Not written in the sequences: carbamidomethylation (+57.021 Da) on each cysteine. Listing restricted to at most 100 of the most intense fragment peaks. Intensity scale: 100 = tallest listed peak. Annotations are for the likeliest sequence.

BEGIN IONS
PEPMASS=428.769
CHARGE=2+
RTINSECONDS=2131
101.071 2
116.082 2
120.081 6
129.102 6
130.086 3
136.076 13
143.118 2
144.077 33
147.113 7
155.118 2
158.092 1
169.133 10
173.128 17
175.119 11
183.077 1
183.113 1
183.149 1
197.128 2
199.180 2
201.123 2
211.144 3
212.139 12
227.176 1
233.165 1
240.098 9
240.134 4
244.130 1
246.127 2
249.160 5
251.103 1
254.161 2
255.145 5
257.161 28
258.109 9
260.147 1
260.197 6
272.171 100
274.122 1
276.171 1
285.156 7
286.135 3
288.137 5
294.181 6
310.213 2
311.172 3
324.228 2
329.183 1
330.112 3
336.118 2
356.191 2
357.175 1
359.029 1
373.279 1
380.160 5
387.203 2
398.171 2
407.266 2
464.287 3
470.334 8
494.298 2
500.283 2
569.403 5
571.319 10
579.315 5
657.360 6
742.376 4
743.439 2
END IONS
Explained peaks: a1 129.102 | y1-NH3 130.086 | y1 147.113 | y2 260.197 | b2 288.137 | y3 373.279 | b3 387.203 | y4 470.334 | y5 569.403
Rank 1: (carb)-LMVPLLK
Match confidence: very weak, 35%
Alternative assignments: none
Observed mass: 855.523 Da

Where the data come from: The specimen is from Equus caballus. Conditions of this sample: material: embryo (conceptus). The enzyme used for digestion was trypsin. The instrument in this experiment was Q Exactive HF; ions were fragmented by HCD.